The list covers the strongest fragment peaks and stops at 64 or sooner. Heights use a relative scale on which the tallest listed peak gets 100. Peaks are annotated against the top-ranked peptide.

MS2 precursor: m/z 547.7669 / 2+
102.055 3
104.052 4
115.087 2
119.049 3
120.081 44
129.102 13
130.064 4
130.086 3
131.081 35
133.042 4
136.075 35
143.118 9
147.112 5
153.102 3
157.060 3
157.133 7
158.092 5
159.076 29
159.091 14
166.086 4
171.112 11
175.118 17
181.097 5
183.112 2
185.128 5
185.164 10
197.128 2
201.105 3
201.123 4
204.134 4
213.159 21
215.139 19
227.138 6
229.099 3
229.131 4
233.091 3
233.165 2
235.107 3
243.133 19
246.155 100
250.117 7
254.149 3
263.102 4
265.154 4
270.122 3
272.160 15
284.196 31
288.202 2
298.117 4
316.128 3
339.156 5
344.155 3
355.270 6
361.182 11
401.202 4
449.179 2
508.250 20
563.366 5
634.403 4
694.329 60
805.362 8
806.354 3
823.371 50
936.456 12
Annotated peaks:
246.155 y(2)
694.329 y(5)
823.371 y(6)
120.081 immonium F
131.081 a(2)
159.076 b(2)
508.250 y(4)
215.139 int IE-CO
243.133 int IE
175.118 y(1)
272.160 b(3)
159.091 immonium W
936.456 y(7)
361.182 y(3)
805.362 y(6)-H2O
157.133 int AI-CO
158.092 y(1)-NH3
185.128 int AI
339.156 y(5)-NH3^2
263.102 int FD
229.131 y(2)-NH3
401.202 b(4)
298.117 int EW-H2O
102.055 immonium E
254.149 b(3)-H2O
235.107 int FD-CO
344.155 y(3)-NH3
316.128 int EW
449.179 int WFD
Match: SAIEWFDAR
Match probability: 99%
Formula: C50H71N13O15
Calculated mass: 1093.5193 Da
Share of listed intensity explained: 68%
Backbone bonds with an ion: 7 of 8
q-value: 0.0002
Protein: Complement C4 (LOC106573398, A0ABM3EVL7)
Position in protein: 1423-1431
Taxon: Salmo salar
Observed mass: 1093.519 Da
Order not shown by the fragments: S1-A2

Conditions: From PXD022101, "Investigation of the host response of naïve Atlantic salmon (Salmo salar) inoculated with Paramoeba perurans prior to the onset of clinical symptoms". Taxonomy: Salmo salar. Recorded for this sample: material: blood serum. Proteolysis was carried out with trypsin. Instrument: Q Exactive, HCD.